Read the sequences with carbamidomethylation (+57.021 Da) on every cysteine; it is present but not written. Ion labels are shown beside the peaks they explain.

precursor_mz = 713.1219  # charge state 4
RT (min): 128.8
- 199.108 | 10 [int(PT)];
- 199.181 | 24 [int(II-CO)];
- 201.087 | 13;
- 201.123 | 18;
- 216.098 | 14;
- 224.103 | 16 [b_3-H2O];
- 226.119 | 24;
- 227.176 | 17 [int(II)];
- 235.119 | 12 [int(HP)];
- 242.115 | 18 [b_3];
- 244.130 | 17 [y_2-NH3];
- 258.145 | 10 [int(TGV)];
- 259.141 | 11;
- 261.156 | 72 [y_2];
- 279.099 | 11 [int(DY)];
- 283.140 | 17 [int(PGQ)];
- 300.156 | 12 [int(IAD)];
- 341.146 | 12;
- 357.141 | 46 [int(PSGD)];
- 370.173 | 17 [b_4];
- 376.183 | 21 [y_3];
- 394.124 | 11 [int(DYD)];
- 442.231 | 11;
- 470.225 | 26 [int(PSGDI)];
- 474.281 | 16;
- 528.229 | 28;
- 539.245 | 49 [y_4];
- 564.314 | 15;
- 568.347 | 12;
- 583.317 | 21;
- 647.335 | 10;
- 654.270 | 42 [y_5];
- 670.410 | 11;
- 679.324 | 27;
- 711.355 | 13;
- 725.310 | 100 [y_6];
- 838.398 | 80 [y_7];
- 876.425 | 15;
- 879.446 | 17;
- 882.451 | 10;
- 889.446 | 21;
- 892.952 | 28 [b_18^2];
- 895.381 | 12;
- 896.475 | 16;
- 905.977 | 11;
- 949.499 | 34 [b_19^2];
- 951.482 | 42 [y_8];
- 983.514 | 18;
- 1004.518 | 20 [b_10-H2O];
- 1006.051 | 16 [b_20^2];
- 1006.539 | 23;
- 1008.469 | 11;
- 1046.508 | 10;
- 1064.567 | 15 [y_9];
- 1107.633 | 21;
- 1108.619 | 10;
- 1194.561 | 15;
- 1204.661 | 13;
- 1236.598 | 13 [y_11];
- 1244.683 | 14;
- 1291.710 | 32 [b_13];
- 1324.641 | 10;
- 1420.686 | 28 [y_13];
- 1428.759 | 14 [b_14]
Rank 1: SPGQLQRPTGVAVHPSGDIIIADYDNK via the M+1 peak (90%)
Calculated mass: 2847.4515 Da; Share of listed intensity explained: 63%; Backbone bonds with an ion: 13 of 26; From protein: Tripartite motif-containing protein 2 (TRIM2, Q9C040); Position in protein: 529-555; Measured neutral mass: 2848.458 Da (M+1 peak)

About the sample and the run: Source species: Homo sapiens. The sample: material: cell line; strain: JHOS4. Proteins were cut into peptides with trypsin. Method used for fragmentation: HCD.